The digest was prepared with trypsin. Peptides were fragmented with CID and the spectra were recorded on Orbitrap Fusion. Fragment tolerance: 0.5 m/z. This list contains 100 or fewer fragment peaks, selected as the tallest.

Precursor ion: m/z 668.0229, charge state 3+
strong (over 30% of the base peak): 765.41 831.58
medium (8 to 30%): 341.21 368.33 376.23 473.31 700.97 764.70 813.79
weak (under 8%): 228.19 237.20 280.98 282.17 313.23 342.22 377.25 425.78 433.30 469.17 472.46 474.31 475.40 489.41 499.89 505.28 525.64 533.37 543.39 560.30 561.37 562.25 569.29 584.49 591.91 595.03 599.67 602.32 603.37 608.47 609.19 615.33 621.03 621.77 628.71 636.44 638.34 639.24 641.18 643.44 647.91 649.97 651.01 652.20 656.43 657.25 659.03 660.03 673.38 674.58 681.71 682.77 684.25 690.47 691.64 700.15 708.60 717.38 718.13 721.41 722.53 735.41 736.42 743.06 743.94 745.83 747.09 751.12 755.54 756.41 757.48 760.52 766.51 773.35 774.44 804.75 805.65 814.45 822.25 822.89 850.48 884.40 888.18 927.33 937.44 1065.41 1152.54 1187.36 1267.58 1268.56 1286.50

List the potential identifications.
1) NLIPMDPNGLSDPYVK(tmt), firm, 99%

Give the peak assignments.
b2 = 228.19, b3 = 341.21, y4++ = 368.33, y1 = 376.23, y1 M+1 = 377.25, y5++ = 425.78, y9-H2O++ = 602.32, y3 = 638.34, y4 = 735.41, y4 M+1 = 736.42, b14++ = 764.70, b15++ = 813.79, y13++ = 831.58, y14++ = 888.18, b12 = 1267.58, b12 M+1 = 1268.56

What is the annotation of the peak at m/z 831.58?
At m/z 831.58 the ion is y13++, which denotes the last 13 residues (PMDPNGLSDPYVK), charge 2+.